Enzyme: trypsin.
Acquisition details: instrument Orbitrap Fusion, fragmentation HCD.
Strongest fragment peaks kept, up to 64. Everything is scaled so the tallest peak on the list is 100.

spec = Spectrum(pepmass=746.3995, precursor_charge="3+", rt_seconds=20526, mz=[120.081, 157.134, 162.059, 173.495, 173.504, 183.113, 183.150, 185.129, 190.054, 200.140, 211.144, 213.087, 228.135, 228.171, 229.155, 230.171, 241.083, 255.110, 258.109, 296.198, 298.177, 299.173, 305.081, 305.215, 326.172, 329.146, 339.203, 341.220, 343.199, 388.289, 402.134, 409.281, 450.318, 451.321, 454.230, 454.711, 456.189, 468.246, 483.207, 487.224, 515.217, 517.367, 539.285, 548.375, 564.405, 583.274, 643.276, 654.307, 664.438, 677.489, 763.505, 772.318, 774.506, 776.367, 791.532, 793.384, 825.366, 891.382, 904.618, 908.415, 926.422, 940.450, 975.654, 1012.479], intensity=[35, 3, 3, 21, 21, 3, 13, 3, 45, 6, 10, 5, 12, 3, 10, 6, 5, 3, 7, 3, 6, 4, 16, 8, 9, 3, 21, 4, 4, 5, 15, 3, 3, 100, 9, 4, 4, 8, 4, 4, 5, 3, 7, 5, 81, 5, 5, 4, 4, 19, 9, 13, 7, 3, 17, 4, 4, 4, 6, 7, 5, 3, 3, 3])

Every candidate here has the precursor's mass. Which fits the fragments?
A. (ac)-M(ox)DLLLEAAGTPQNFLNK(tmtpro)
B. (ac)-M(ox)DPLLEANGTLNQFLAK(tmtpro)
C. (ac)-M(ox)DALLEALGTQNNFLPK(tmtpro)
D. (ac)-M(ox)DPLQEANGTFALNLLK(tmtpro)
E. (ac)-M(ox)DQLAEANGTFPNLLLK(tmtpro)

Which one? D, (ac)-M(ox)DPLQEANGTFALNLLK(tmtpro).

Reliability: high
Fragment assignments:
451.321	y(1)
564.405	y(2)
190.054	b(1)
120.081	immonium F
339.203	internal PLQ
677.489	y(3)
791.532	y(4)
305.081	b(2)
402.134	b(3)
183.150	internal PL-CO
772.318	b(6)
228.135	internal LN
211.144	internal PL
454.230	internal DPLQ
326.172	internal DPL
468.246	internal PLQE
305.215	whole tag
539.285	internal PLQEA
258.109	internal QE
774.506	y(4)-NH3
200.140	internal LN-CO
904.618	y(5)
515.217	b(4)
241.083	b(2)-CH4SO
643.276	b(5)
213.087	internal DP
487.224	a(4)
299.173	internal ALN
341.220	internal LNL
329.146	internal QEA
157.134	internal AL-CO
185.129	internal AL
162.059	a(1)
975.654	y(6)